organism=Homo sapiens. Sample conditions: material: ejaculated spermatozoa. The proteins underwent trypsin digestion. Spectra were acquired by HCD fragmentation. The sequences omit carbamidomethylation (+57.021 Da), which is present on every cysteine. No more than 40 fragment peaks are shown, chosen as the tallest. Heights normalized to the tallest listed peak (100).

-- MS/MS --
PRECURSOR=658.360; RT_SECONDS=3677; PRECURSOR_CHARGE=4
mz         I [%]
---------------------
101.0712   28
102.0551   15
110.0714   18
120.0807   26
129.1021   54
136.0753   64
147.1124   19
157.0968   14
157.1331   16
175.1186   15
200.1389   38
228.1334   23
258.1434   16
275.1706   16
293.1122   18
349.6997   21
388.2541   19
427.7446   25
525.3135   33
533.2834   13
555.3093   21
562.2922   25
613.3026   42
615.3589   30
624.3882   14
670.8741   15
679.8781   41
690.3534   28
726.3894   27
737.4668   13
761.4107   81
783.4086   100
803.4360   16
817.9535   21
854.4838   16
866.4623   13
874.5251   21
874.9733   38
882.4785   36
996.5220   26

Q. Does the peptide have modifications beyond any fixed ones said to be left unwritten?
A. The answer is no.

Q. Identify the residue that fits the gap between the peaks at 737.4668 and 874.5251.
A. For a gap of 137.0583, the match is histidine (H), with residue mass 137.0589.

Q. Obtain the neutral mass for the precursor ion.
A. 2629.411 Da, where the mass equals 4 times (m/z − 1.00728).

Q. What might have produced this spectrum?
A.
#1 AQRQELGVNLYEVQQHLVHLQK | 0.99

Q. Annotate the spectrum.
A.
147.11 y_1
275.17 y_2
388.25 y_3
525.31 y_4
624.39 y_5
737.47 y_6
874.53 y_7
615.36 y_10(2+)
679.88 y_11(2+)
761.41 y_12(2+)
817.95 y_13(2+)
874.97 y_14(2+)
613.30 b_5
726.39 b_6
783.41 b_7
882.48 b_8
996.52 b_9
555.31 b_10(2+)
129.10 y_1-18
258.14 y_2-17
670.87 y_11-18(2+)
866.46 y_14-17(2+)
854.48 a_8
157.10 int(GV)
200.14 int(NL-28)
228.13 int(NL)
293.11 int(YE)
101.07 Imm-Q
102.06 Imm-E
110.07 Imm-H
136.08 Imm-Y

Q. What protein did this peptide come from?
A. Coiled-coil domain-containing protein 40 (CCDC40, Q4G0X9), residues 322 to 343.